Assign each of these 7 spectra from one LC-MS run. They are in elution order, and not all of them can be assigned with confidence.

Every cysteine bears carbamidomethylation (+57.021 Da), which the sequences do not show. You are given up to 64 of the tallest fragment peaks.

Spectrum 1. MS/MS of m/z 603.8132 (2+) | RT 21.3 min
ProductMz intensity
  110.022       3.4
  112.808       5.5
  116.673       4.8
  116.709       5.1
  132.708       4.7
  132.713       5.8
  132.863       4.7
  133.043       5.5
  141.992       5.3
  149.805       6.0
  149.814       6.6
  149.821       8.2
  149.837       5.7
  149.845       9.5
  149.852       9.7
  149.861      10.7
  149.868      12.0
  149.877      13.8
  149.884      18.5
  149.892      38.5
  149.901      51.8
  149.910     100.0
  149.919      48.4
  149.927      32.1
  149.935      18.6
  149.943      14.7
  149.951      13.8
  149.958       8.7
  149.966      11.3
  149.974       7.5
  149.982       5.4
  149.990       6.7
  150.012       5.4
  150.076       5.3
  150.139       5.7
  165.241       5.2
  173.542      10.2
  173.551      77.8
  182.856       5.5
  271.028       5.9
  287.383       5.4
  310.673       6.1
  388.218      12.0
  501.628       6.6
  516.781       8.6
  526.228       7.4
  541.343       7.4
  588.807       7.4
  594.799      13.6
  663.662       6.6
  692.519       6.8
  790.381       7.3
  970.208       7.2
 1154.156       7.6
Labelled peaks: no assignments
Putative IDs: not identified
Precursor neutral mass: 1205.612 Da

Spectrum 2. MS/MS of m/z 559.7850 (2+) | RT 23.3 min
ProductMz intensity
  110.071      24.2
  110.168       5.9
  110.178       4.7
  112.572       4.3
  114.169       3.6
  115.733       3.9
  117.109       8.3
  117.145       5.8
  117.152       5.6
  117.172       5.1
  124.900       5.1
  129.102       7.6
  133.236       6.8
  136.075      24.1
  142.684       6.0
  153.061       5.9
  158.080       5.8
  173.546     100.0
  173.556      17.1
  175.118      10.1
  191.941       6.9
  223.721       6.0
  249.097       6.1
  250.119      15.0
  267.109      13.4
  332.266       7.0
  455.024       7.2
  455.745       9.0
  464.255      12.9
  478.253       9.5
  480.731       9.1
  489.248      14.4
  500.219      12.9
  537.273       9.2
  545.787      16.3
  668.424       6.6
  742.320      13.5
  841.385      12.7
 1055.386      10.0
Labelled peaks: no assignments
Putative IDs: not identified
Precursor neutral mass: 1117.555 Da

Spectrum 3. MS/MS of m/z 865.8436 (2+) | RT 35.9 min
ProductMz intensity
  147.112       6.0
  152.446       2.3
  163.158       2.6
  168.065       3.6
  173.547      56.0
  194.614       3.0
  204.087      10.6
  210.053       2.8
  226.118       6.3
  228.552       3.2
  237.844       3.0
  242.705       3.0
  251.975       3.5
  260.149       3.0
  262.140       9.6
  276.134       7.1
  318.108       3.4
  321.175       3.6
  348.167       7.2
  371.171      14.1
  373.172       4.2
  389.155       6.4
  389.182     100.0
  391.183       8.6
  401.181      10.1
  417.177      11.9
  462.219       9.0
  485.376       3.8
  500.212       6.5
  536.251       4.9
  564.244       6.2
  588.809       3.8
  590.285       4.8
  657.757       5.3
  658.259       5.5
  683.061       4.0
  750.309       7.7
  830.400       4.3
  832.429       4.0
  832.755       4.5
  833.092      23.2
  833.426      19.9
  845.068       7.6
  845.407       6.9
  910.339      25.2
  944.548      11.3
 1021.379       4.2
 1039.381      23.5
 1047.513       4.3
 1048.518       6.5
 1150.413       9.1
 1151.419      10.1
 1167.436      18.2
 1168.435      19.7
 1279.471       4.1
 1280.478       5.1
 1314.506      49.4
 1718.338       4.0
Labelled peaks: no assignments
Putative IDs: not identified
Precursor neutral mass: 1729.673 Da

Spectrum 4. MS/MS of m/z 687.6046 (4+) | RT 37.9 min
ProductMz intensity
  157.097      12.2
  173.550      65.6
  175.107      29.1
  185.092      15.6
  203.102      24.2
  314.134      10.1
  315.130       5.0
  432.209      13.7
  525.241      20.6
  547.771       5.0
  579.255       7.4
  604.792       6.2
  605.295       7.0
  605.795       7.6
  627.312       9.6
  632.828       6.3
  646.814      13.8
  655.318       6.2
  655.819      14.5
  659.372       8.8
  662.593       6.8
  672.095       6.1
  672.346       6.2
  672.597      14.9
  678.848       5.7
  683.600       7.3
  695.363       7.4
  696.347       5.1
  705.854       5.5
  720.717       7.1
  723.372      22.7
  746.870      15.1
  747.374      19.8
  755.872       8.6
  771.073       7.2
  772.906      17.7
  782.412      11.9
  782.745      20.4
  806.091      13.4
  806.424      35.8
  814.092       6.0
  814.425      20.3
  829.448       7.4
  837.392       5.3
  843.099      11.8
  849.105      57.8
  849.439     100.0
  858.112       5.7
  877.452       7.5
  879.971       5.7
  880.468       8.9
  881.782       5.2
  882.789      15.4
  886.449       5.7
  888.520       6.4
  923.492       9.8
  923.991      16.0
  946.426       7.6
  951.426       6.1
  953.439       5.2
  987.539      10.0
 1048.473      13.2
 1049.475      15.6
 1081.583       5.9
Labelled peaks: no assignments
Putative IDs: unassigned
Precursor neutral mass: 2746.389 Da

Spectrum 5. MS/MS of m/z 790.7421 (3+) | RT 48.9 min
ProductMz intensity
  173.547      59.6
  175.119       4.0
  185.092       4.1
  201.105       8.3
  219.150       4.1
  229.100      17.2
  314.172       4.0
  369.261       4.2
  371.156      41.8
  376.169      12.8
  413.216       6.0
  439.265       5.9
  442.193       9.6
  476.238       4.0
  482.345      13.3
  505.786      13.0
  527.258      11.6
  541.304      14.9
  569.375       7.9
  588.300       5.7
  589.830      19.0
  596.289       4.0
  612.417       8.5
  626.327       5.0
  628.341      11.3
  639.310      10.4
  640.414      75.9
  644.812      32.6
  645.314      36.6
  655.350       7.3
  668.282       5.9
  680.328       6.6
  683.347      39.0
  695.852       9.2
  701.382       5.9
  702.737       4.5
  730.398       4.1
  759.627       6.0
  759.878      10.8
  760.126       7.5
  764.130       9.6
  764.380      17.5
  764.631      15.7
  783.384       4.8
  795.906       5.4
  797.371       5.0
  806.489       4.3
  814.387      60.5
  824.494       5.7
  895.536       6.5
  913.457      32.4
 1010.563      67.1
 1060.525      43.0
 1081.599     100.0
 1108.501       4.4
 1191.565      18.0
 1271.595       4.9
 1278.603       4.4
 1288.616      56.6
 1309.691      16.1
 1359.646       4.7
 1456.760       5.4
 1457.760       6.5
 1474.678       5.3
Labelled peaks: no assignments
Putative IDs: unknown
Precursor neutral mass: 2369.204 Da

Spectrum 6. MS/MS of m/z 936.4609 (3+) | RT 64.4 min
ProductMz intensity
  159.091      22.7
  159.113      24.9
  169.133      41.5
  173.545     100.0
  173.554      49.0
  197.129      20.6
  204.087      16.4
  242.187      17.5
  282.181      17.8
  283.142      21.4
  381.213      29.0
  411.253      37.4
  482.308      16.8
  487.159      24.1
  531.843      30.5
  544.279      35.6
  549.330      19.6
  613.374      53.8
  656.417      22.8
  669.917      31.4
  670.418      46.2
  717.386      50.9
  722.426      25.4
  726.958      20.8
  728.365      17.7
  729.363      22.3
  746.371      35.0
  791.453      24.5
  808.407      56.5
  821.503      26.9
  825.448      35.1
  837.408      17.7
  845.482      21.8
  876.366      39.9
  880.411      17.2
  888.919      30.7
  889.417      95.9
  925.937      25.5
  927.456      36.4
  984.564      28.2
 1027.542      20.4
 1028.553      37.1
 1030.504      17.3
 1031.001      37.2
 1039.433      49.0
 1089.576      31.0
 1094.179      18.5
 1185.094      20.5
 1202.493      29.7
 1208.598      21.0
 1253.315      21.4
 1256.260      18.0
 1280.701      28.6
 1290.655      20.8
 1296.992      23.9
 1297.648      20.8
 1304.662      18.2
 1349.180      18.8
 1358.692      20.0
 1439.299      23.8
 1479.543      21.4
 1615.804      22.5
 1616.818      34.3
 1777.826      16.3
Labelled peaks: no assignments
Putative IDs: none found
Precursor neutral mass: 2806.361 Da

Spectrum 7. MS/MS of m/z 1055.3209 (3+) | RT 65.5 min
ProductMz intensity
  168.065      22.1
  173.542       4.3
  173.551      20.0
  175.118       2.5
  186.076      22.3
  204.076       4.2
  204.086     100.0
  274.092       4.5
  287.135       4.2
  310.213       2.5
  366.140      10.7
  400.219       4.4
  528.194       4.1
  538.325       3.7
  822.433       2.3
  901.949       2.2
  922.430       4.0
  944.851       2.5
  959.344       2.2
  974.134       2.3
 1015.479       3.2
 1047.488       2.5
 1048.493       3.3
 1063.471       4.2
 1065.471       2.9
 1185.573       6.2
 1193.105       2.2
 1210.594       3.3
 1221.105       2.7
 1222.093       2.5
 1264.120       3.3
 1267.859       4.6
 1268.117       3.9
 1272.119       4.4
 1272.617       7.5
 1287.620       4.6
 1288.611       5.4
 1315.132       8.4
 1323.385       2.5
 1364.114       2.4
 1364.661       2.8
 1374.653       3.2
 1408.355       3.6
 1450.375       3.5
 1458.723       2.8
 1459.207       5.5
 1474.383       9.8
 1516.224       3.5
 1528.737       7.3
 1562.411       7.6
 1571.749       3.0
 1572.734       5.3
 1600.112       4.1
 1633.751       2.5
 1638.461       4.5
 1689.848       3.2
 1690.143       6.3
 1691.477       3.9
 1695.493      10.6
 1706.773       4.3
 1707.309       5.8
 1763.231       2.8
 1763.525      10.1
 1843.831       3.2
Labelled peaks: no assignments
Putative IDs: unknown
Precursor neutral mass: 3162.941 Da

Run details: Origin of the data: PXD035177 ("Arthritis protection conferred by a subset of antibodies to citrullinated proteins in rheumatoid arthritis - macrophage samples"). The sample was prepared from Mus musculus. Sample details: material: macrophage protein extract; treatment: LPS stimulation overnight; dose: 500 ng/ml LPS; extract: immunoprecipitation with biotinylated monoclonal antibody. Cleaved with trypsin. Which instrument and fragmentation? Orbitrap Fusion Lumos and HCD.